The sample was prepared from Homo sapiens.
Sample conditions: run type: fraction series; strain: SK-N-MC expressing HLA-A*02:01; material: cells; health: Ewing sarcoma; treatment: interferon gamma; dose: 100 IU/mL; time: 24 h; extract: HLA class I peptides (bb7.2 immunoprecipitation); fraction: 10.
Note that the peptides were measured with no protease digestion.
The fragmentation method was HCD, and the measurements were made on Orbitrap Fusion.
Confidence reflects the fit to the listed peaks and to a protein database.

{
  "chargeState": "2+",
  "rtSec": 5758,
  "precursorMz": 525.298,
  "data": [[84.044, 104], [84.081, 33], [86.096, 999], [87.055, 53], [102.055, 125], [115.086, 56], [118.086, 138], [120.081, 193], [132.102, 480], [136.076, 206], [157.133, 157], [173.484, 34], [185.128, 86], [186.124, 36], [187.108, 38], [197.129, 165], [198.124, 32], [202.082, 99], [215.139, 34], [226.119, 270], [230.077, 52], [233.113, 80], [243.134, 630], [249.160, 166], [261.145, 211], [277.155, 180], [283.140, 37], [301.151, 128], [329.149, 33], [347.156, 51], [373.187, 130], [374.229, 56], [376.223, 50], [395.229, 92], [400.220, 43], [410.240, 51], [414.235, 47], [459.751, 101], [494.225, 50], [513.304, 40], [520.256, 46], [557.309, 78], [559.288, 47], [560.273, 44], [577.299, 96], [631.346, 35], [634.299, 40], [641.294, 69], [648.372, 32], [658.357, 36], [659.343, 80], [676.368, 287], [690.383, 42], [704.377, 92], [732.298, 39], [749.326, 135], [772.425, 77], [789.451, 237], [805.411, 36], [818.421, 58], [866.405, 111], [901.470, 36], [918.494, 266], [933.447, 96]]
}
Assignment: YLVSNVIEL (confidence 99%)
PTMs: none
Formula: C49H80N10O15
Share of listed intensity explained: 64%
Backbone bonds with an ion: 6 of 8
Protein's organism: Homo sapiens
Precursor neutral mass: 1048.581 Da
Residues whose order the peaks leave open: Y1-L2, S4-N5
Peak labels: 132.102 -> y1, 261.145 -> y2, 374.229 -> y3, 277.155 -> b2, 376.223 -> b3, 577.299 -> b5, 676.368 -> b6, 789.451 -> b7, 918.494 -> b8, 243.134 -> y2-H2O, 559.288 -> b5-H2O, 560.273 -> b5-NH3, 658.357 -> b6-H2O, 659.343 -> b6-NH3, 772.425 -> b7-NH3, 901.470 -> b8-NH3, 249.160 -> a2, 648.372 -> a6, 187.108 -> internal-VS, 202.082 -> internal-SN, 283.140 -> internal-VSN-H2O, 301.151 -> internal-VSN, 400.220 -> internal-VSNV, 414.235 -> internal-LVSN, 84.044 -> Imm-E-H2O, 86.096 -> Imm-L/I, 87.055 -> Imm-N, 102.055 -> Imm-E, 136.076 -> Imm-Y